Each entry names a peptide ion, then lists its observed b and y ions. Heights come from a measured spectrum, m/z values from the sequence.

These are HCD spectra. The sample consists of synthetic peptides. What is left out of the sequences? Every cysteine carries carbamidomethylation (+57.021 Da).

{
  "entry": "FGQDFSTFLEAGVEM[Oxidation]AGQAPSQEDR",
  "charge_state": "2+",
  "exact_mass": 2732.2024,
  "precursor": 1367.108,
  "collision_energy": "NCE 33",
  "peakList": [[175.12, 38, "y1"], [205.10, 7, "b2"], [290.15, 13, "y2"], [333.16, 14, "b3"], [419.19, 7, "y3"], [448.18, 34, "b4"], [547.25, 9, "y4"], [595.25, 7, "b5"], [634.28, 13, "y5"], [731.33, 100, "y6"], [802.37, 48, "y7"], [930.43, 6, "y8"], [987.45, 28, "y9"], [1026.47, 5, "y19++"], [1043.48, 6, "b9"], [1058.49, 25, "y10"], [1205.52, 8, "y11"], [1334.56, 10, "y12"], [1490.65, 13, "y14"], [1561.69, 13, "y15"], [1690.73, 6, "y16"]]
}

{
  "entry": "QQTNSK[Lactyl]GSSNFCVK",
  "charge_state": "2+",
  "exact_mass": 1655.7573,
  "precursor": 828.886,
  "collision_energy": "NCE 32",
  "peakList": [[147.11, 100, "y1"], [246.18, 67, "y2"], [257.12, 61, "b2"], [358.17, 23, "b3"], [406.21, 4, "y3"], [452.21, 4, "b8++"], [472.22, 2, "b4"], [559.25, 10, "b5"], [626.28, 5, "b11++"], [898.41, 62, "y8"], [990.45, 2, "b9"]]
}

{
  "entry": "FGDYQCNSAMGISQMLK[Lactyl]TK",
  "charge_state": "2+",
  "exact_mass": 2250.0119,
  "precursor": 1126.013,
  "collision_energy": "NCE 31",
  "peakList": [[147.11, 29, "y1"], [205.10, 7, "b2"], [248.16, 36, "y2"], [320.12, 61, "b3"], [448.28, 60, "y3"], [483.19, 33, "b4"], [539.30, 6, "y9++"], [561.36, 31, "y4"], [611.25, 15, "b5"], [692.40, 19, "y5"], [771.28, 4, "b6"], [820.46, 28, "y6"], [907.49, 100, "y7"], [1020.58, 23, "y8"], [1077.60, 81, "y9"], [1208.64, 24, "y10"], [1279.67, 30, "y11"], [1366.71, 7, "y12"], [1480.75, 6, "y13"], [1640.78, 12, "y14"]]
}

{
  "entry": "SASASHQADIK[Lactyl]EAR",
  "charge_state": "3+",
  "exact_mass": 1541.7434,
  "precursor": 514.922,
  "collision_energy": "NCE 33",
  "peakList": [[159.08, 76, "b2"], [175.12, 17, "y1"], [246.11, 9, "b3"], [246.16, 44, "y2"], [288.16, 4, "y4++"], [317.15, 1, "b4"], [335.15, 3, "b7++"], [344.70, 5, "y5++"], [375.20, 38, "y3"], [501.76, 1, "y8++"], [541.24, 3, "b6"], [570.29, 46, "y9++"], [575.31, 57, "y4"], [613.81, 31, "y10++"], [649.33, 14, "y11++"], [669.30, 3, "b7"], [684.82, 14, "b13++"], [688.40, 45, "y5"], [692.84, 100, "y12++"], [728.36, 14, "y13++"], [740.33, 2, "b8"], [803.43, 43, "y6"], [855.36, 18, "b9"], [874.46, 95, "y7"], [968.44, 4, "b10"], [1002.52, 86, "y8"], [1139.58, 10, "y9"], [1226.61, 4, "y10"]]
}